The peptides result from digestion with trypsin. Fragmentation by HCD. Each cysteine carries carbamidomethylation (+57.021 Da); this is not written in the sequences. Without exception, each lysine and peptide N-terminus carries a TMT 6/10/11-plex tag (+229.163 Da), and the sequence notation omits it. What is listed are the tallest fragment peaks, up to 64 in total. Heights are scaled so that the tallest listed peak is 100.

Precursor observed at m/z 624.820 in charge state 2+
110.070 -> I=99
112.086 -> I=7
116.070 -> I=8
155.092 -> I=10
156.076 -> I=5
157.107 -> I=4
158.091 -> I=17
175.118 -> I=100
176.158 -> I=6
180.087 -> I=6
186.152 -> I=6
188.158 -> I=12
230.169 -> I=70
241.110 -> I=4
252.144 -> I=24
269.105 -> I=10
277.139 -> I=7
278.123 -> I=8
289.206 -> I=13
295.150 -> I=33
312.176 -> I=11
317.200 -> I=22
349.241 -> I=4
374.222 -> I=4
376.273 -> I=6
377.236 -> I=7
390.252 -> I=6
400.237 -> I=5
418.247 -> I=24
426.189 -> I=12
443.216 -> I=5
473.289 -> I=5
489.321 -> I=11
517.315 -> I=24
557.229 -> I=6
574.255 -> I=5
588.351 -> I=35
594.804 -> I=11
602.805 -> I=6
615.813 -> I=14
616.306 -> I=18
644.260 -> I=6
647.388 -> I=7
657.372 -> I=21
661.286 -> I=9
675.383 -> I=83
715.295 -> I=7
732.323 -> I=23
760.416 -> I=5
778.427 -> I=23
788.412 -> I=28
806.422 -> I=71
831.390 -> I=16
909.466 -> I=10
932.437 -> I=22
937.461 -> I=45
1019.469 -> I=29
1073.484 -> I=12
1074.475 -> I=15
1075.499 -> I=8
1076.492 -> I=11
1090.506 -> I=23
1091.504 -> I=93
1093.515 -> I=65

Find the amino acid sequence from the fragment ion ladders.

With m/z 624.820 and charge 2+, the precursor has a neutral mass of 1247.625 Da.

y series | from C-terminus | start H2O + H+ (19.018):
y1 175.118: +156.100 = R
y2 312.176: +137.058 = H
y3 443.216: +131.040 = M
y4 574.255: +131.039 = M
y5 661.286: +87.031 = S
y6 732.323: +71.037 = A
y7 831.390: +99.067 = V
y8 932.437: +101.047 = T
Remainder from the last y ion to MH+: 316.20 = S with the terminal +229.16

b-ion ladder, read starting at the N-terminus, from a single proton (1.007):
b1 317.200: +316.193 = S with the terminal +229.16
b2 418.247: +101.047 = T
b3 517.315: +99.068 = V
b4 588.351: +71.036 = A
b5 675.383: +87.032 = S
b6 806.422: +131.039 = M
b7 937.461: +131.039 = M
(MH+ - H2O) less the final b ion: 293.16 = maybe H + R; order not shown

Result: STVASMMHR, 1247.632 Da (calculated).

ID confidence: confident
Peak labels: H immonium = 110.070; R-NH3 immonium = 112.086; y1-H2O = 157.107; y1-NH3 = 158.091; y1 = 175.118; whole tag = 230.169; int(MH-CO) = 241.110; int(MH) = 269.105; a1 = 289.206; y2-NH3 = 295.150; y2 = 312.176; b1 = 317.200; a2 = 390.252; b2-H2O = 400.237; b2 = 418.247; y3-NH3 = 426.189; y3 = 443.216; a3 = 489.321; b3 = 517.315; y4-NH3 = 557.229; y4 = 574.255; b4 = 588.351; precursor-H2O++ = 615.813; precursor-NH3++ = 616.306; y5-NH3 = 644.260; a5 = 647.388; b5-H2O = 657.372; y5 = 661.286; b5 = 675.383; y6-NH3 = 715.295; y6 = 732.323; a6 = 778.427; b6-H2O = 788.412; b6 = 806.422; y7 = 831.390; a7 = 909.466; y8 = 932.437; b7 = 937.461